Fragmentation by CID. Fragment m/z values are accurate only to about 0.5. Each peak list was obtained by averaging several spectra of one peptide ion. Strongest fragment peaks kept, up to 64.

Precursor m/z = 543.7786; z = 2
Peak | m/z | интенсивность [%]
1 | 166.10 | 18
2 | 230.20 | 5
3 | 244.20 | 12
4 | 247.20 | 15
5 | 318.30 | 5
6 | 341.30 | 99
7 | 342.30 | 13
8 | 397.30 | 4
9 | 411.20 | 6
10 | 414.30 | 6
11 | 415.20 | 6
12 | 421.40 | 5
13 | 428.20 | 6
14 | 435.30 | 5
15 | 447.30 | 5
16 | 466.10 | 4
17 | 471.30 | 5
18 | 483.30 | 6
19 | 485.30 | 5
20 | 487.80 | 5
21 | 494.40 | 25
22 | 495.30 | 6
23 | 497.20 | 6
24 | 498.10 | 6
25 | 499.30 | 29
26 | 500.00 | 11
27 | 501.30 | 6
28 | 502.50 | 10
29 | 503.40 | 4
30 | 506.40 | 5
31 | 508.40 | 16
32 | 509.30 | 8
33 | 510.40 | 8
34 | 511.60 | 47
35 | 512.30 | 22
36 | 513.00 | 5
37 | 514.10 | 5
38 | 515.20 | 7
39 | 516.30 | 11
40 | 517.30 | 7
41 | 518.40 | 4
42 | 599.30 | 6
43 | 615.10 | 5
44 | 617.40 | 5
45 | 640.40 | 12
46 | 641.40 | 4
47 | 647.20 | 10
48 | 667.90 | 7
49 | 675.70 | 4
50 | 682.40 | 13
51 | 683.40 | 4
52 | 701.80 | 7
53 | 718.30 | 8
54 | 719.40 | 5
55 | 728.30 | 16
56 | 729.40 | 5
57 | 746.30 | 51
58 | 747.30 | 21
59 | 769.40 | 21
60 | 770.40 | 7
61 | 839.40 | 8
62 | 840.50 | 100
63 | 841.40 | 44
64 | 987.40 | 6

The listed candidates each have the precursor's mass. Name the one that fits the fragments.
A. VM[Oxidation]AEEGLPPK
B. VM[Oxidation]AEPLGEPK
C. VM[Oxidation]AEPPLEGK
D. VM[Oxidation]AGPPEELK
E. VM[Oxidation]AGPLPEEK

The answer is A.

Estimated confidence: confident
Annotated peaks: 244.20 (y2+), 247.20 (b2+), 318.30 (b3+), 341.30 (y3+), 447.30 (b4+), 494.40 (y9++ or y5-NH3+), 511.60 (y5+), 640.40 (y6+), 641.40 (y6+ M+1), 728.30 (b7-H2O+), 729.40 (b7-H2O+ M+1), 746.30 (b7+), 747.30 (b7+ M+1), 769.40 (y7+), 770.40 (y7+ M+1), 840.50 (y8+), 841.40 (y8+ M+1)